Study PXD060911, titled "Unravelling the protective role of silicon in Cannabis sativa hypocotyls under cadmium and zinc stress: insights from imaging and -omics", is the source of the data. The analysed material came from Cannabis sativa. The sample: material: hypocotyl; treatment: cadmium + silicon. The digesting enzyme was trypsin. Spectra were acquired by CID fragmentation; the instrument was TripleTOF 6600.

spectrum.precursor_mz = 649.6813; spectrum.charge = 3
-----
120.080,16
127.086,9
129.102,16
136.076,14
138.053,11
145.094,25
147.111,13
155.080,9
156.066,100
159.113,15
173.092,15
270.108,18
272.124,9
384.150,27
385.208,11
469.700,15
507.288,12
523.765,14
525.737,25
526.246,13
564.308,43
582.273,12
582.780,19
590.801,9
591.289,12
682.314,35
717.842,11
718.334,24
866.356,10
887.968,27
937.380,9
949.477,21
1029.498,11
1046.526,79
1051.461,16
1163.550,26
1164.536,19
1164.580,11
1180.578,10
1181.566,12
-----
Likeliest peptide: TAGPNLTVRGYELIDEAK [very low] / TAGPNLTVRGYEIIDEAK [very low]
The I/L forms fit the peaks equally well.
Precursor neutral mass: 1946.022 Da
Assignments for the first candidate:
-----
120.080,16 = n/a
127.086,9 = n/a
129.102,16 = y1-H2O+
136.076,14 = Imm-Y
138.053,11 = n/a
145.094,25 = a2+
147.111,13 = y1+
155.080,9 = b2-H2O+
156.066,100 = n/a
159.113,15 = n/a
173.092,15 = b2+
270.108,18 = n/a
272.124,9 = n/a
384.150,27 = n/a
385.208,11 = n/a
469.700,15 = n/a
507.288,12 = n/a
523.765,14 = n/a
525.737,25 = n/a
526.246,13 = n/a
564.308,43 = n/a
582.273,12 = n/a
582.780,19 = n/a
590.801,9 = n/a
591.289,12 = n/a
682.314,35 = n/a
717.842,11 = n/a
718.334,24 = n/a
866.356,10 = n/a
887.968,27 = y16++
937.380,9 = n/a
949.477,21 = n/a
1029.498,11 = n/a
1046.526,79 = n/a
1051.461,16 = n/a
1163.550,26 = n/a
1164.536,19 = n/a
1164.580,11 = n/a
1180.578,10 = n/a
1181.566,12 = n/a
-----